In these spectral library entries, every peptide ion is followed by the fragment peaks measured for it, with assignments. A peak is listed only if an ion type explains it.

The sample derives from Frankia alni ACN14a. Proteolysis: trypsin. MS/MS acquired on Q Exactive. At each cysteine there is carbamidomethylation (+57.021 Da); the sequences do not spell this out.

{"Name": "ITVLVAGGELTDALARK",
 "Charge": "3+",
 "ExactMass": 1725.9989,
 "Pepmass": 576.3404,
 "msms": [[185.165,100,"int VL-CO"],[213.160,94,"int VL"],[601.331,92,"y12^2+"],[1201.655,78,"y12"],[296.197,74,"b3-H2O"],[774.448,73,"y7"],[197.129,70,"b2-H2O"],[187.144,69,"a2"],[650.865,63,"y13^2+"],[1130.617,62,"y11"],[215.139,54,"b2"],[565.811,49,"y11^2+"],[887.534,45,"y8"],[558.372,45,"y5"],[314.208,42,"b3"],[673.401,41,"y6"],[201.123,38,"int TV"],[707.406,37,"y14^2+"],[173.129,33,"int TV-CO"],[1073.585,29,"y10"],[129.066,26,"int AG"],[244.092,21,"int GGE"],[171.113,21,"int VA"],[315.129,19,"int AGGE"],[143.118,18,"int VA-CO"],[757.443,17,"y15^2+ isotope"],[312.227,17,"int VLV"],[756.945,16,"y15^2+"],[487.334,15,"y4"],[129.102,14,"y1-H2O"],[374.252,14,"y3"],[1300.726,14,"y13"],[1016.576,10,"y9"],[537.305,10,"y10^2+"],[427.290,10,"b4"],[228.134,10,"int VAG"],[444.269,9,"y8^2+"],[413.278,9,"int TVLV"],[592.326,9,"y12-H2O^2+"],[187.071,9,"int GE"],[284.196,9,"int LVA"],[807.456,8,"y16^2+"],[303.212,8,"y2"]]}
Assignment confidence: 99%